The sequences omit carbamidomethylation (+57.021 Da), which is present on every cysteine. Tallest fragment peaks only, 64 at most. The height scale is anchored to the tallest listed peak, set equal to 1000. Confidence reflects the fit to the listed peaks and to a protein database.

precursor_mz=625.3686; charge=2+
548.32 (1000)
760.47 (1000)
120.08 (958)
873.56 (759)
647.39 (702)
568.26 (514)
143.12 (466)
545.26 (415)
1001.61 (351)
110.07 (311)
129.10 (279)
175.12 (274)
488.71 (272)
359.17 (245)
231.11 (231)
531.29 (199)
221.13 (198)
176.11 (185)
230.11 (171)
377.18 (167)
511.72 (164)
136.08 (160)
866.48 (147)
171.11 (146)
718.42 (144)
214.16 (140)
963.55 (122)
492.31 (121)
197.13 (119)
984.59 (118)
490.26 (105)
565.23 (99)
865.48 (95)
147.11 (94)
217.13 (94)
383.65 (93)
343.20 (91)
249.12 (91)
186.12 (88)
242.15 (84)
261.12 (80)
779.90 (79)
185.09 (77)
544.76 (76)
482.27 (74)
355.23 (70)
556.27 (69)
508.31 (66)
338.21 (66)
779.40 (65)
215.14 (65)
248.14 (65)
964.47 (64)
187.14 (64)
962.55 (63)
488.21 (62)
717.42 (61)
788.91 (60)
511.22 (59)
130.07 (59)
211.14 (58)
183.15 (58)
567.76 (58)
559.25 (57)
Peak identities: 175.12 = y_1, 548.32 = y_4, 647.39 = y_5, 760.47 = y_6, 873.56 = y_7, 1001.61 = y_8, 249.12 = b_2, 377.18 = b_3, 490.26 = b_4, 531.29 = y_4-NH3, 984.59 = y_8-NH3, 231.11 = b_2-H2O, 359.17 = b_3-H2O, 221.13 = a_2, 197.13 = internal VP, 214.16 = internal QL-CO, 230.11 = internal TQ, 242.15 = internal QL, 261.12 = internal PY, 343.20 = internal TQL, 355.23 = internal QLL, 120.08 = imm F, 136.08 = imm Y
First choice: FTQLLVPYLR (prob. 0.99)
Modifications: none
Molecular formula: C61H96N14O14
Calculated mass: 1248.7230 Da
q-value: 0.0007
From protein: Interphotoreceptor matrix proteoglycan 1 (IMPG1, F1MY68)
Observed mass: 1248.723 Da
Order not shown by the fragments: F1-T2, P7-L9

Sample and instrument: Organism: Bos taurus. The digesting enzyme was trypsin. The instrument in this experiment was Orbitrap Exploris 480; ions were fragmented by HCD.